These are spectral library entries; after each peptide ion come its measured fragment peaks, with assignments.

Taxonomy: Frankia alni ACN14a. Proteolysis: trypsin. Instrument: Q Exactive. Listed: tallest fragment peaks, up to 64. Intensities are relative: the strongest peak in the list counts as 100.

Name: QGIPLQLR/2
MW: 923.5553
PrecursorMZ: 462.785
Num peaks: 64
70.066 17 immonium P
72.082 4
73.047 8
83.061 1
84.045 3 immonium Q-17
86.097 51 immonium L/I
91.058 7
101.072 7 a1
110.072 20
120.081 4
123.989 1
129.102 4
140.082 3
141.066 2
149.045 6
158.093 7 a2
167.055 9
168.077 34 b2-18
169.061 5 b2-17
175.119 15 y1
178.053 5
183.149 10 internal IP-28
185.165 2
186.088 30 b2
187.144 8
210.025 22
211.144 6 internal IP
215.139 1
223.064 3
225.042 2
236.140 3
249.673 2
253.166 3
254.150 7
271.177 4 a3
281.161 13 b3-18
282.144 11 b3-17
288.202 6 y2
299.172 23 b3
313.703 35 y5^2
318.203 3
339.202 6 internal PLQ
341.017 8
355.071 5
359.028 68
399.235 2 y3-17
416.261 13 y3
429.089 16
445.123 1
453.711 1
453.780 20 prec-18^2
498.340 16
527.296 3
529.347 13 y4
609.374 5 y5-17
612.385 2
624.383 2
626.399 100 y5
635.400 2
640.381 7
725.470 3
739.490 5 y6
753.461 5
796.510 3 y7
Match confidence: almost certain